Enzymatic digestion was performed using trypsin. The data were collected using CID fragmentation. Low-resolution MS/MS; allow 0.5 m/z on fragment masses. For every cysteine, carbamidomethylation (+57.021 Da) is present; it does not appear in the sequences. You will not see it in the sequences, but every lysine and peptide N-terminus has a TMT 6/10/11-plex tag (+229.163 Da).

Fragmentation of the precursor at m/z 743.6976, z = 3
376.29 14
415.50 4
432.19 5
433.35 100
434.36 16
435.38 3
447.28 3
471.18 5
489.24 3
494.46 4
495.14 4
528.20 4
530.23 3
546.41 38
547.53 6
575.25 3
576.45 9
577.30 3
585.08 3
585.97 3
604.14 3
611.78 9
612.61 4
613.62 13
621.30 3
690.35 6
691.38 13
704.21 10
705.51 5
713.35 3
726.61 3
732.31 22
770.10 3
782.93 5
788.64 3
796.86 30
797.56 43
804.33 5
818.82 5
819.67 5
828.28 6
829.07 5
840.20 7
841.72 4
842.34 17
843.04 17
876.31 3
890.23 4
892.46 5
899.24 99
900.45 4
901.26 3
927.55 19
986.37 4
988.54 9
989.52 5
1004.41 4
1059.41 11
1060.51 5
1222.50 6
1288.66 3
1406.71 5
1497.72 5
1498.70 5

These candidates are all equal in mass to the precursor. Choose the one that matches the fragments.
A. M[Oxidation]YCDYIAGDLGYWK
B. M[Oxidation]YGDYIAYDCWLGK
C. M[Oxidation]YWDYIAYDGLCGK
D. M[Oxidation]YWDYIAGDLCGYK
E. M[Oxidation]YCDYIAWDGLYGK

The answer is B, M[Oxidation]YGDYIAYDCWLGK. In terms of matched b and y ions, the counts are 2 for A, 11 for B, 6 for C, 6 for D and 2 for E.

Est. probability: 99%
Marked peaks: 376.29 = y1+, 433.35 = y2+, 546.41 = y3+, 732.31 = y4+, 892.46 = y5+, 621.30 = y8++, 988.54 = b6+, 1059.41 = b7+, 530.23 = b7++, 1222.50 = b8+, 611.78 = b8++, 1497.72 = b10+, 842.34 = b11++, 899.24 = b12++, 434.36 = y2+ M+1, 547.53 = y3+ M+1, 1060.51 = b7+ M+1, 1498.70 = b10+ M+1